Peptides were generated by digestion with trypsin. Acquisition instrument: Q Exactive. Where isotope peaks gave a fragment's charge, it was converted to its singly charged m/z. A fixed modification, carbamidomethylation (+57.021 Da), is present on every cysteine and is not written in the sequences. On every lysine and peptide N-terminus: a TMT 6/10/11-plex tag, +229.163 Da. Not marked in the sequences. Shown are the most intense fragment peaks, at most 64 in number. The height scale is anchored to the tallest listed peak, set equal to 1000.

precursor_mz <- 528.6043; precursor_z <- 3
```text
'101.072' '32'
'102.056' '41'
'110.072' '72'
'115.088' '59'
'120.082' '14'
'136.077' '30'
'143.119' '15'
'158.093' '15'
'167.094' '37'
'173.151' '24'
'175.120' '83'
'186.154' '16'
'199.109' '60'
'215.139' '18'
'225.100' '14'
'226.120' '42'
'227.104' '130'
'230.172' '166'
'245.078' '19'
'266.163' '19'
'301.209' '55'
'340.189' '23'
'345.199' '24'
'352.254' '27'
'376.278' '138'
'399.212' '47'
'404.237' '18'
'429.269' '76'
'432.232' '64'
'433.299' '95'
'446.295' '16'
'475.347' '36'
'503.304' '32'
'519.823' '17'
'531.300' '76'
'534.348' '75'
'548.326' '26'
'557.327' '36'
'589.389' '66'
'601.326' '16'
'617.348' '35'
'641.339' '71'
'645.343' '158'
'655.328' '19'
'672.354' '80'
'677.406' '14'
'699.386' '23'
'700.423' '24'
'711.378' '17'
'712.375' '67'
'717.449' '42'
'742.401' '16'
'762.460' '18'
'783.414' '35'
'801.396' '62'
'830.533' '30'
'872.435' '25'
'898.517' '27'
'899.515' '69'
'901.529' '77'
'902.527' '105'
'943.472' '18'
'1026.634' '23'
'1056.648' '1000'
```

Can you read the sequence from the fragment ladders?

In neutral form, the 3+ precursor at m/z 528.6043 has a mass of 1582.791 Da.

y series, C-terminal end first, starting from the mass of water plus a proton (19.018):
y1 175.120: +156.102 = R
y3 399.212: +224.092 = maybe H + S; order not shown
y5 641.339: +242.127 = maybe E + L/I; order not shown
y6 712.375: +71.036 = A
y7 783.414: +71.039 = A
Going from the last y ion to the whole peptide (MH+): 800.38 = a gap, left open

The b ladder begins at 1.007 (a proton) and is read from the N-terminus:
b1 301.209: +300.202 = A with the terminal +229.16
b2 429.269: +128.060 = Q
b3 557.327: +128.058 = Q
b4 672.354: +115.027 = D
b5 801.396: +129.042 = E
b6 872.435: +71.039 = A
b7 943.472: +71.037 = A

Combined: AQQDEAA[gap 242.127][gap 224.092]R. These steps give only the mass of each gap.

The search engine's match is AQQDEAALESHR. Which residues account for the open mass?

242.127 Da is LE, whose residues add up to 242.127.
224.092 Da is SH, whose residues add up to 224.091.
Total: 1582.790 Da calculated, 1582.791 Da from the precursor.

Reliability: secure
Interpreted peaks: 175.120 = y1; 399.212 = y3; 641.339 = y5; 712.375 = y6; 783.414 = y7; 301.209 = b1; 429.269 = b2; 557.327 = b3; 672.354 = b4; 801.396 = b5; 872.435 = b6; 943.472 = b7; 158.093 = y1-NH3; 655.328 = b4-NH3; 101.072 = immonium Q; 102.056 = immonium E; 110.072 = immonium H; 230.172 = tag ion